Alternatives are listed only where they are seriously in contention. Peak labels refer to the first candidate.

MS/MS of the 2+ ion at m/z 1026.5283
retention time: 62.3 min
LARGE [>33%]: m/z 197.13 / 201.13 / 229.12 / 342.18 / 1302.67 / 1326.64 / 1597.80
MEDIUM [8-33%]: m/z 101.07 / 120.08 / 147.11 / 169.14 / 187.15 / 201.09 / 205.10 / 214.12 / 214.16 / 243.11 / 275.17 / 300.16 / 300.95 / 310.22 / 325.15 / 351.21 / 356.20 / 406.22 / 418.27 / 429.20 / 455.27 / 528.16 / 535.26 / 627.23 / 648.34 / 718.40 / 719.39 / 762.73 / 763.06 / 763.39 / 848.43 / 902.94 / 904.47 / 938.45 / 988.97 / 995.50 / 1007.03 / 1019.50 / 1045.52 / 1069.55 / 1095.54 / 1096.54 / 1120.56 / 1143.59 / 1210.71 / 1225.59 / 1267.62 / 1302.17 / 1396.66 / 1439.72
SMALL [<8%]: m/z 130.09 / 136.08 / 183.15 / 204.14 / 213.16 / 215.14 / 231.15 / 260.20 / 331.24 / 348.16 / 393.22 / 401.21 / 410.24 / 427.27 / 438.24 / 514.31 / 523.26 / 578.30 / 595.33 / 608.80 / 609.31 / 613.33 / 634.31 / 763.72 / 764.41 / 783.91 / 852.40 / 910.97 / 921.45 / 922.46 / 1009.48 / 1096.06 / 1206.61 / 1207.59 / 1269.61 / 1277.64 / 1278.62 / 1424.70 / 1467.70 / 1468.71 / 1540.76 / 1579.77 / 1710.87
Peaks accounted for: y1 +K at 147.11 | y3 +M[Carbamidomethyl]A at 406.22 | y4 +E at 535.26 | y5 +I at 648.34 | y6 +A at 719.39 | y7 +E at 848.43 | y8 +F at 995.50 | y9 +T at 1096.54 | y10 +E at 1225.59 | y11 +T at 1326.64 | y12 +L at 1439.72 | y13 +T at 1540.76 | y14 +G at 1597.80 | y15 +I at 1710.87 | b2 +VN at 214.12 | b3 +Q at 342.18 | b4 +I at 455.27 | b6 +GT at 613.33 | y1-NH3 at 130.09 | y2-NH3 at 201.13 | y10-H2O at 1207.59 | y14-H2O at 1579.77 | y16-H2O++ at 910.97 | b3-NH3 at 325.15 | b4-NH3 at 438.24 | b6-H2O at 595.33 | a4 at 427.27 | internal FEA at 348.16 | internal NQI at 356.20 | imm. Q at 101.07 | imm. F at 120.08
Candidate: VNQIGTLTETFEAIEM[Carbamidomethyl]AK, weak, 50%; else VNQIGTLTETFEAIEMAK[Carbamidomethyl], very weak, 10%; else other, weak, 40%
These differ only in where the modification sits.
Measured neutral mass: 2051.042 Da

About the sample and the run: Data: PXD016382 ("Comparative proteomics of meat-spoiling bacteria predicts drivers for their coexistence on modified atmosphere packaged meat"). The sample: material: bacterial cells; medium: meat simulation medium; time: exponential growth phase. Digestion enzyme: trypsin. Acquired on Q Exactive HF-X with HCD.